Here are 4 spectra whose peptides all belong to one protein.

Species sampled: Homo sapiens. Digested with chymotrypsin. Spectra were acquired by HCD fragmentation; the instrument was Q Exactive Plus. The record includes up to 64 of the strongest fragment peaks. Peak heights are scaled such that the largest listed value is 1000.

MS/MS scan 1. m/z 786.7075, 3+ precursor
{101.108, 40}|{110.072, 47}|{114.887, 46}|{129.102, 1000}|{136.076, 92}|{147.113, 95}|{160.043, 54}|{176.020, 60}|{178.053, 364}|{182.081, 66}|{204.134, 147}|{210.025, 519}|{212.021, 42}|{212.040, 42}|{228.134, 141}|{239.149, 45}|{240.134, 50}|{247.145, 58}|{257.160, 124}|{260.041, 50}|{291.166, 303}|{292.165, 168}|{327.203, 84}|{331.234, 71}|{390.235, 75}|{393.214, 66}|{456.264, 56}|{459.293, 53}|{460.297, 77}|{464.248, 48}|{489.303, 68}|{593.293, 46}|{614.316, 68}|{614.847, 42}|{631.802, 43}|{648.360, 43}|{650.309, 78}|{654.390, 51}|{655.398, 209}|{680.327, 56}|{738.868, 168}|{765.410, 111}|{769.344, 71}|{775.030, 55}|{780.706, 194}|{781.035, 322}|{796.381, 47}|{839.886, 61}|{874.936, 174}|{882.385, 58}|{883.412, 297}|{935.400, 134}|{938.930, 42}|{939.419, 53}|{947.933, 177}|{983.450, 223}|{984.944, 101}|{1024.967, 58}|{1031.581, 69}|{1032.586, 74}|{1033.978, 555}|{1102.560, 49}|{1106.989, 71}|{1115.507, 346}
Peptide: KYTAESSDTLC[+57.0215]PRC[+57.0215]AEVVSGK [near certain]
Assigned peaks: 129.102 -> y_1-H2O, 1033.978 -> y_19(2+), 1115.507 -> y_20(2+), 781.035 -> prec-NH3(3+), 291.166 -> y_3, 883.412 -> y_16(2+), 780.706 -> prec-H2O(3+), 947.933 -> y_17(2+), 292.165 -> b_2, 738.868 -> y_13(2+), 204.134 -> y_2, 935.400 -> b_16(2+), 984.944 -> b_17(2+), 147.113 -> y_1, 136.076 -> imm(Y), 390.235 -> y_4, 1106.989 -> y_20-NH3(2+), 489.303 -> y_5, 393.214 -> b_3, 1024.967 -> y_19-H2O(2+), 882.385 -> b_8, 680.327 -> b_6, 939.419 -> y_17-NH3(2+), 1102.560 -> y_10, 464.248 -> b_4, 796.381 -> y_14(2+), 593.293 -> b_5, 631.802 -> y_11(2+), 938.930 -> y_17-H2O(2+), 101.108 -> a_1

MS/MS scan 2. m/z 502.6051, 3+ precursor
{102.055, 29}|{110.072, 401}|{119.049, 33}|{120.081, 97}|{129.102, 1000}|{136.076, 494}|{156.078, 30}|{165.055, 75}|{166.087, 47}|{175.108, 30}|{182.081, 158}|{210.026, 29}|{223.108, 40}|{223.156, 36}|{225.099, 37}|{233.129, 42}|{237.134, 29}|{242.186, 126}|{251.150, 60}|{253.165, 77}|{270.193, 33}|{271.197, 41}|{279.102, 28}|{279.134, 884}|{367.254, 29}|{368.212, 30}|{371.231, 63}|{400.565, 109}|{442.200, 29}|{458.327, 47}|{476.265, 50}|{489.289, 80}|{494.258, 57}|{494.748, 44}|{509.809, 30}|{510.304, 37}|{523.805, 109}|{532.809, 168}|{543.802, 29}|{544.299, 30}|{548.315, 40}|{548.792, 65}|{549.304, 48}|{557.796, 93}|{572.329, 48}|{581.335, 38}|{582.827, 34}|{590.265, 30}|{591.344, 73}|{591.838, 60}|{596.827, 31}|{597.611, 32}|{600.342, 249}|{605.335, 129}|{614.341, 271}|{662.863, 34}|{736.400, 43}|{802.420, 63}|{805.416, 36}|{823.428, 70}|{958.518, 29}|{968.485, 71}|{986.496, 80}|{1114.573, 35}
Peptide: LKEEKLVHSYPY [near certain]
Assigned peaks: 279.134 -> y_2, 136.076 -> imm(Y), 110.072 -> imm(H), 614.341 -> b_10(2+), 532.809 -> b_9(2+), 182.081 -> y_1, 605.335 -> b_10-H2O(2+), 242.186 -> b_2, 523.805 -> b_9-H2O(2+), 489.289 -> b_8(2+), 371.231 -> b_3, 225.099 -> int(HS), 662.863 -> b_11(2+), 442.200 -> y_3, 102.055 -> imm(E), 237.134 -> int(VH)

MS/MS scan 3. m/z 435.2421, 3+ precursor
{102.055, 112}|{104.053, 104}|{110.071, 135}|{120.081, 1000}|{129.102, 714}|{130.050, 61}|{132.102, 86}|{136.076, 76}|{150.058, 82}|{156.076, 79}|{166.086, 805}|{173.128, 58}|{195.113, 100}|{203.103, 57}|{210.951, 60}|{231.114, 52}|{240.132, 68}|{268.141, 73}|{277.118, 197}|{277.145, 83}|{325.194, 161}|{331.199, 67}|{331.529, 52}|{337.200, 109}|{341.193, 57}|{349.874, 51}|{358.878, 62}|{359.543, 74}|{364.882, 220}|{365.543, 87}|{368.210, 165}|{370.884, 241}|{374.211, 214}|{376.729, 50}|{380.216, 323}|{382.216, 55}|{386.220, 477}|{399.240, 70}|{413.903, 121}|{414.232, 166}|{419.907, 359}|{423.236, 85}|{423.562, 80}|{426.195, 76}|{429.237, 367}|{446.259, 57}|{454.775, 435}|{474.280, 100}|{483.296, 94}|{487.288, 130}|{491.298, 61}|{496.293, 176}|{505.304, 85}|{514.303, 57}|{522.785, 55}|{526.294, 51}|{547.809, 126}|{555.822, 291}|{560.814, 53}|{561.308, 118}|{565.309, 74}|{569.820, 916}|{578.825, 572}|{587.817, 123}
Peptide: [-17.0265]-QRERKVKTEF [near certain]
Assigned peaks: 120.081 -> imm(F), 569.820 -> b_9(2+), 166.086 -> y_1, 454.775 -> b_7(2+), 429.237 -> prec-H2O(3+), 277.118 -> y_2-H2O, 496.293 -> b_8-H2O(2+), 561.308 -> b_9-NH3(2+), 102.055 -> imm(E), 505.304 -> b_8(2+), 277.145 -> b_4(2+), 268.141 -> b_2, 446.259 -> b_7-NH3(2+), 341.193 -> b_5(2+), 382.216 -> b_6-NH3(2+), 560.814 -> b_9-H2O(2+)

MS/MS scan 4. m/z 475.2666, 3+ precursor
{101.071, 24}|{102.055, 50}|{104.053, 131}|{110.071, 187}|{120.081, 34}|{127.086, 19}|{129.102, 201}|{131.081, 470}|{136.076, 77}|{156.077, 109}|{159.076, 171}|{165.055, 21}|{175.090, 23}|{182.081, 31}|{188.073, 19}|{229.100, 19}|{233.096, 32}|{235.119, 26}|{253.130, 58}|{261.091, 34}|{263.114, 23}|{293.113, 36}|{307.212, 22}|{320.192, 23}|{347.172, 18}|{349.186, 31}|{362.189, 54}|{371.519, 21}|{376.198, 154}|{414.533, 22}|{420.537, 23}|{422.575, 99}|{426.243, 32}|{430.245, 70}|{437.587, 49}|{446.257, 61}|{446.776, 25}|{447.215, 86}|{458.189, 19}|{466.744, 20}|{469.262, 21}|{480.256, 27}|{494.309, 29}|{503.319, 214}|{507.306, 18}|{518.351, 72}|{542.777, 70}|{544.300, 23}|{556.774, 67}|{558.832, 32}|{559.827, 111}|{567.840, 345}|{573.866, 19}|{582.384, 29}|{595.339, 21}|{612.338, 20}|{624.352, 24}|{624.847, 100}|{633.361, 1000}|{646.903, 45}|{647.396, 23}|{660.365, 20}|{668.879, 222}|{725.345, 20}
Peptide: SAMEIRKKARSF [near certain]
Assigned peaks: 633.361 -> y_10(2+), 131.081 -> a_2, 567.840 -> y_9(2+), 668.879 -> y_11(2+), 503.319 -> y_8(2+), 159.076 -> b_2, 104.053 -> imm(M), 624.847 -> y_10-NH3(2+), 422.575 -> y_10(3+), 446.257 -> y_11(3+), 102.055 -> imm(E), 261.091 -> int(ME), 120.081 -> imm(F), 558.832 -> y_9-H2O(2+), 233.096 -> int(ME-CO), 494.309 -> y_8-H2O(2+), 480.256 -> y_4, 446.776 -> y_7(2+), 624.352 -> y_10-H2O(2+), 469.262 -> prec-H2O(3+), 660.365 -> y_11-NH3(2+)

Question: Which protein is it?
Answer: Isoleucine--tRNA ligase, mitochondrial (IARS2, Q9NSE4).

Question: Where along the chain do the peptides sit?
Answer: QRERKVKTEF (100-109), SAMEIRKKARSF (176-187), LKEEKLVHSYPY (454-465), KYTAESSDTLCPRCAEVVSGK (992-1012).

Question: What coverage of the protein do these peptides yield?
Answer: Coverage 5% (55/1012 residues).